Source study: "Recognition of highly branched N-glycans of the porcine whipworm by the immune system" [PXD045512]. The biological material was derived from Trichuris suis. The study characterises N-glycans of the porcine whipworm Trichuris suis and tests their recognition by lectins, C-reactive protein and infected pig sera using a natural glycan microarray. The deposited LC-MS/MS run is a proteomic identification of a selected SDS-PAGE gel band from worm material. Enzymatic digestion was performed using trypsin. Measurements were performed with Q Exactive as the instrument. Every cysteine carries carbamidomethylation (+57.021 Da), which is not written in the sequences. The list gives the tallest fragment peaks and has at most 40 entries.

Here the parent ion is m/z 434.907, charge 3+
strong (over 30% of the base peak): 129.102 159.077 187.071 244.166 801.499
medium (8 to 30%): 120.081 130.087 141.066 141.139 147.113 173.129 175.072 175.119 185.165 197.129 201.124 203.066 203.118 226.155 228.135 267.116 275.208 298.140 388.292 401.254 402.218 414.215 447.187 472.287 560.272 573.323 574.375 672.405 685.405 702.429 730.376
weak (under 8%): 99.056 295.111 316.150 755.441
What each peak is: 147.11 (y1+), 275.21 (y2+), 388.29 (y3+), 574.38 (y4+), 702.43 (y5+), 801.50 (y6+), 401.25 (y6++), 187.07 (b2+), 129.10 (y1-H2O+), 130.09 (y1-NH3+), 685.41 (y5-NH3+), 159.08 (a2+), 298.14 (DSI-H2O internal), 316.15 (DSI internal), 414.22 (VQW internal)
ID: DADSIVQWLKK [confident, 99%]
PTMs: none
Backbone bonds with an ion: 7 of 10
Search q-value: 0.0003
From protein: Protein disulfide-isomerase (M513_06612, A0A085N2H7)
Position in protein: 118-128
Organism: Trichuris suis